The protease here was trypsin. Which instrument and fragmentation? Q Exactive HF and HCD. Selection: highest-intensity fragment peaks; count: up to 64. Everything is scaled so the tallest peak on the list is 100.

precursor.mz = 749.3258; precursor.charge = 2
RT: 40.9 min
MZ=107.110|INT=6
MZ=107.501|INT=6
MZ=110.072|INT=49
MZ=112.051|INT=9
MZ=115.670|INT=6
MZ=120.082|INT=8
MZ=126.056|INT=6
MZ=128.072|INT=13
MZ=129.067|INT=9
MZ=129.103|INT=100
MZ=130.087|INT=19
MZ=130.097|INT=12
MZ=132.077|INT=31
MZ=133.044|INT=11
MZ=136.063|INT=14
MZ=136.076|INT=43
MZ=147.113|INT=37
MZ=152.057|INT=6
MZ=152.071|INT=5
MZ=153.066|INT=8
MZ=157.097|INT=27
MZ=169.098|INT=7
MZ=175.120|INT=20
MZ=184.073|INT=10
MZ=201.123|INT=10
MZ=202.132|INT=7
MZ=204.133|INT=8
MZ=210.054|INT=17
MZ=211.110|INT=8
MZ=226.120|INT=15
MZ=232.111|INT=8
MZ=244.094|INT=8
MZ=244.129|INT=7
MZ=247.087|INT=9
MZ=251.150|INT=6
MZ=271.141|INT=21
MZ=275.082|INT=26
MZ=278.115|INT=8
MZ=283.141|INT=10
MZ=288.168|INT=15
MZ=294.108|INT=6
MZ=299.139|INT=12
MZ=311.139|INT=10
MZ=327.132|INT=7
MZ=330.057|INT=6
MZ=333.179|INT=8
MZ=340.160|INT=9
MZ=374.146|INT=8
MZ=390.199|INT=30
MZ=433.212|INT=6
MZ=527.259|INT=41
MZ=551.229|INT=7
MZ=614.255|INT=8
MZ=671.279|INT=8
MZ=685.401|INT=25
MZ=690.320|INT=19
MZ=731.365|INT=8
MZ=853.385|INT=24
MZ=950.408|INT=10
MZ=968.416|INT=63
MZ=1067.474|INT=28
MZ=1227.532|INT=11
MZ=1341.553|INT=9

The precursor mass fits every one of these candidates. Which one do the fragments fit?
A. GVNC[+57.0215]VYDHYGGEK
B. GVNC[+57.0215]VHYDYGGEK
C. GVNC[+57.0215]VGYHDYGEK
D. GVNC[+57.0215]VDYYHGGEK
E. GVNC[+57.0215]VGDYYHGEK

GVNC[+57.0215]VDYYHGGEK, labeled D. Series b and y, matched ions: 12 for A, 11 for B, 10 for C, 14 for D and 10 for E.

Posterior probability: 99%
Marked peaks: y(1) (147.113), y(3) (333.179), y(4) (390.199), y(5) (527.259), y(6) (690.320), y(7) (853.385), y(8) (968.416), y(9) (1067.474), y(10) (1227.532), y(10)²⁺ (614.255), y(11) (1341.553), y(11)²⁺ (671.279), b(2) (157.097), b(3) (271.141), y(1)-NH3 (130.087), y(8)-H2O (950.408), a(2) (129.103), internal-GGE (244.094), internal-NC[+57.0215]-CO (247.087), internal-NC[+57.0215] (275.082), internal-YY-CO (299.139), internal-YY (327.132), Imm-H (110.072), Imm-C(cam) (133.044), Imm-Y (136.076)